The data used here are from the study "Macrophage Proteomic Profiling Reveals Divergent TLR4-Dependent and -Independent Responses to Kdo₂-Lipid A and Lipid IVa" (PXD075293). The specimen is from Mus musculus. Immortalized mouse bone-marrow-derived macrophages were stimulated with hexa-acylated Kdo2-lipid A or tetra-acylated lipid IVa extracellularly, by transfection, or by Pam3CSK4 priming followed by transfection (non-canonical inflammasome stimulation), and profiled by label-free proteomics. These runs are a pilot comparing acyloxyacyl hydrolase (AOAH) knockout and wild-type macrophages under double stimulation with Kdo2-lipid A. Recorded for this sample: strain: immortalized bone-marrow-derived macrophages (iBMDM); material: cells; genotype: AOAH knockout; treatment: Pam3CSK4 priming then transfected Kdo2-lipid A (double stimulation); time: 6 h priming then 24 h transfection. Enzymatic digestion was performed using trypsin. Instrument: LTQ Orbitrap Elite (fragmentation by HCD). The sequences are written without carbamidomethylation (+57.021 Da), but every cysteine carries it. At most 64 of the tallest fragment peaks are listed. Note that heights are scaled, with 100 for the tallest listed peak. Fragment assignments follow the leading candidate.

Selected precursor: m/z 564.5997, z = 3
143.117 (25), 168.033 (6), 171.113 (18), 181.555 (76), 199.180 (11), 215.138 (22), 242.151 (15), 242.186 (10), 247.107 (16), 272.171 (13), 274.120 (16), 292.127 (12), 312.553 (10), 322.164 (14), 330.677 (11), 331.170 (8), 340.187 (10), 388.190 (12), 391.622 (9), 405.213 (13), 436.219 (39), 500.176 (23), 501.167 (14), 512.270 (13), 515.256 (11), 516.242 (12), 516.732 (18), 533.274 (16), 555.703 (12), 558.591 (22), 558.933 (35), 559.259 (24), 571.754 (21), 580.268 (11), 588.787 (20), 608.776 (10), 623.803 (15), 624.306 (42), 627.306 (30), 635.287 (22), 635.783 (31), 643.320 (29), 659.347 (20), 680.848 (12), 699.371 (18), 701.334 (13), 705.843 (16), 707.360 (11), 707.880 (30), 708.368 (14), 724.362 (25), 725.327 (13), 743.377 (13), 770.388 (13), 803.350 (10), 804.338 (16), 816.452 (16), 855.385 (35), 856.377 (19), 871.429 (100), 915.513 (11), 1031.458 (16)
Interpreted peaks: 627.31 -> y5; 871.43 -> y7; 436.22 -> y7 2+; 1031.46 -> y8; 516.24 -> y8 2+; 580.27 -> y9 2+; 292.13 -> b2; 405.21 -> b3; 533.27 -> b4; 571.75 -> y9-NH3 2+; 635.29 -> y10-H2O 2+; 635.78 -> y10-NH3 2+; 274.12 -> b2-H2O; 388.19 -> b3-NH3; 515.26 -> b4-H2O; 643.32 -> b5-H2O; 803.35 -> b6-H2O; 804.34 -> b6-NH3; 558.59 -> parent-H2O 3+; 558.93 -> parent-NH3 3+; 725.33 -> internal PFDEHV
ID: QYLQQCPFDEHVK
Posterior probability: 0.99
Monoisotopic mass: 1690.7773 Da
Precursor error: -0.0 ppm
Share of listed intensity explained: 40%
Bond coverage: 6 of 12
Protein match: Albumin (ALB, P02769)
Location: 53-65
Taxon: Bos taurus
Neutral mass: 1690.777 Da
Cleavage: one end was not made by the enzyme